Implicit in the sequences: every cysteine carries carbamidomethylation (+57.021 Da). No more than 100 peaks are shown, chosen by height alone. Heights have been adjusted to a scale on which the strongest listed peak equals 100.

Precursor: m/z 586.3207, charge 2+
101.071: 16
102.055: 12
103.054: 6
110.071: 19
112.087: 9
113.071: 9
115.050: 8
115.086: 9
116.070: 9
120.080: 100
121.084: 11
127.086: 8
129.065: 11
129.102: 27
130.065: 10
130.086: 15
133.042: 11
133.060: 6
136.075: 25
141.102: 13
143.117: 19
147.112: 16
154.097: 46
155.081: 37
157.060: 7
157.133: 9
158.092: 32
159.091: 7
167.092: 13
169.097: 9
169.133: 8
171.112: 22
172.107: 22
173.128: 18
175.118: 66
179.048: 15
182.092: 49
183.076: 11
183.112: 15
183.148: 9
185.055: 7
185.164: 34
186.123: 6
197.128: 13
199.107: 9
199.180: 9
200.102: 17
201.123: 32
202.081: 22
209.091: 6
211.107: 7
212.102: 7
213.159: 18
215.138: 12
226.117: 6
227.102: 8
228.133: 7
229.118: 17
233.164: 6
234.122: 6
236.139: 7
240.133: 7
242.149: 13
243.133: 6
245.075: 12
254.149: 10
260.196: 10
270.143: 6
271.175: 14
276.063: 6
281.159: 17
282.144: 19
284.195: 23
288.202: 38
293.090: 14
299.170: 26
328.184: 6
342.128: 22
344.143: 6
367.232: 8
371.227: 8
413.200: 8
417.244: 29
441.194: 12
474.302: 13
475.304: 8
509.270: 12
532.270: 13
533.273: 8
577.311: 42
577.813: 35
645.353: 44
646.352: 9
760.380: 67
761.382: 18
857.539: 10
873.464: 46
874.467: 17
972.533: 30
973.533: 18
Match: QAVIDLDELR
Probability correct: 99%
Also possible: n/a
PTMs: none | Elemental formula: C50H86N14O18 | Monoisotopic mass: 1170.6245 Da | Residues whose order the peaks leave open: Q1-A2
Labelled peaks: 101.07 (a1+), 102.06 (immonium E), 112.09 (immonium R-NH3), 158.09 (y1-NH3+), 172.11 (a2+), 175.12 (y1+), 182.09 (b2-H2O+), 183.08 (b2-NH3+), 200.10 (b2+), 271.18 (a3+), 281.16 (b3-H2O+), 282.14 (b3-NH3+), 284.20 (internal AVI), 288.20 (y2+), 299.17 (b3+), 328.18 (internal VID), 344.14 (internal DLD), 417.24 (y3+), 509.27 (b5-H2O+), 532.27 (y4+), 533.27 (y4+ 13C), 577.31 (p-H2O++), 577.81 (p-H2O++ 13C), 645.35 (y5+), 646.35 (y5+ 13C), 760.38 (y6+), 761.38 (y6+ 13C), 873.46 (y7+), 874.47 (y7+ 13C), 972.53 (y8+), 973.53 (y8+ 13C)

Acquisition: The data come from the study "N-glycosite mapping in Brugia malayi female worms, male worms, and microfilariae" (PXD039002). The sample material stems from Brugia malayi. Sample details: material: microfilariae; time: microfilariae; treatment: PNGase F deglycosylation in 18O water; extract: total tryptic peptides (no enrichment). The peptides result from digestion with trypsin. Mass spectrometer: Q Exactive. Fragmentation method: HCD.